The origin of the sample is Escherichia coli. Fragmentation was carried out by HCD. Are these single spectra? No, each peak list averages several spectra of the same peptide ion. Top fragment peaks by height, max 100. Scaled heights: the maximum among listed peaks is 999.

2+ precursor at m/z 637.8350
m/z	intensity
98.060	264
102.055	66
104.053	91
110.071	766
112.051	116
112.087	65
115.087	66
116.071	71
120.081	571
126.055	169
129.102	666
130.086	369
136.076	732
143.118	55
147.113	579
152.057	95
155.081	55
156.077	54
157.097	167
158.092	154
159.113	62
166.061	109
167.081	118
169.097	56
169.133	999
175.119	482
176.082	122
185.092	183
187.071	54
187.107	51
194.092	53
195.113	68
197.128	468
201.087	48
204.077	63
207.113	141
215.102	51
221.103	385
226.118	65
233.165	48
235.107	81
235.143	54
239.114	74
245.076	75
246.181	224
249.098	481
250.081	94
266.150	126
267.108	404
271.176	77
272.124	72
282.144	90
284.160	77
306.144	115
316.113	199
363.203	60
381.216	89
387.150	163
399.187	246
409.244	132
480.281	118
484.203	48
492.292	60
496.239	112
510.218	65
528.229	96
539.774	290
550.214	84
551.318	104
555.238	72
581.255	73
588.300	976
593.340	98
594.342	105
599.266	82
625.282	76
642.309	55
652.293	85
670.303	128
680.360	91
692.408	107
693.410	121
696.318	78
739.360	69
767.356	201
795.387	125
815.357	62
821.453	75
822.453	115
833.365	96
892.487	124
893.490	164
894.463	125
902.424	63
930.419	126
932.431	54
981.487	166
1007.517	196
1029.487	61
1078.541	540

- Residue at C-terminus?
  It is lysine (K).

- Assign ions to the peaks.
    147.113 y1 +K
  246.181 y2 +V
  409.244 y3 +Y
  551.318 y5 +AA
  680.360 y6 +E
  894.463 y8 +VD
  981.487 y9 +S
  1078.541 y10 +P
  539.774 y10^2
  588.300 y11^2 +P
  197.128 b2 +VP
  381.216 b4 +PS
  480.281 b5 +V
  795.387 b8 +DEA
  1029.487 b10 +AY
  129.102 y1-H2O
  130.086 y1-NH3
  363.203 b4-H2O
  169.133 a2
  266.150 int(PSV-H2O)
  272.124 int(EAA)
  282.144 int(PPS)
  284.160 int(PSV)
  306.144 int(AAY)
  316.113 int(DEA)
  387.150 int(DEAA)
  399.187 int(PSVD)
  496.239 int(PPSVD)
  528.229 int(PSVDE)
  599.266 int(PSVDEA)
  625.282 int(PPSVDE)
  102.055 imm(E)
  136.076 imm(Y)

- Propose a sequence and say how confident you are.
  VPPSVDEAAYVK
Estimated confidence: 99%

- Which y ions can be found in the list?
  y1, y2, y3, y5, y6, y8, y9, y10 and y11.

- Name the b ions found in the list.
  b2, b4, b5, b8 and b10.